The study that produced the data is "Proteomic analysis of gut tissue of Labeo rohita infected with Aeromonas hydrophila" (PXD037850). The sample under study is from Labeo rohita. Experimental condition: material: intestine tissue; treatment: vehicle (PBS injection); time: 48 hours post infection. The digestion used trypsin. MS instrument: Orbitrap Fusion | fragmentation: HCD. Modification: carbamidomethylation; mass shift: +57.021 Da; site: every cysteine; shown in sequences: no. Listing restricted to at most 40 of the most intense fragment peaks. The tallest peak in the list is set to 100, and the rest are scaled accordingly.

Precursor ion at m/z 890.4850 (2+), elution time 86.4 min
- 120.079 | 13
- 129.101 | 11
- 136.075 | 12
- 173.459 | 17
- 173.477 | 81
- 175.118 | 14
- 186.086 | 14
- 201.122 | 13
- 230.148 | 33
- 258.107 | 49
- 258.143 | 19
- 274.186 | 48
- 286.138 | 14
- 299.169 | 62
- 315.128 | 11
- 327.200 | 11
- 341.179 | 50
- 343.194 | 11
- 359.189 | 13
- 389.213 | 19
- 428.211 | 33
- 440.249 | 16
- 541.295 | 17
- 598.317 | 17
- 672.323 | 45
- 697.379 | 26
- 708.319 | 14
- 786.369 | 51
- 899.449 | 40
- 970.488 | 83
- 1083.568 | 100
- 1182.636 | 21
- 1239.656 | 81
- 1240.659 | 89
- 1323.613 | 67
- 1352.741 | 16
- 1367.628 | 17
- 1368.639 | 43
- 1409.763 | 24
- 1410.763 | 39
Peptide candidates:
#1 AADIGLGVIALNPADDVR	very strong
Modifications: none
Formula: C77H130N22O26
Calculated monoisotopic mass: 1778.9527 Da
Bond coverage: 13 of 17
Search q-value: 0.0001
Neutral mass: 1778.955 Da
Residues the ladder does not order: A1-D3, P13-D15
Peak annotations: y1 175.12; b3 258.11; y2 274.19; int. DIG 286.14; int. ALN 299.17; int. GLGV 327.20; y3 389.21; b5 428.21; b6 541.30; b7 598.32; y6 672.32; b8 697.38; y7 786.37; y8 899.45; y9 970.49; y10 1083.57; y11 1182.64; y12 1239.66; y12 isotope 1240.66; y13 1352.74; y14 1409.76; y14 isotope 1410.76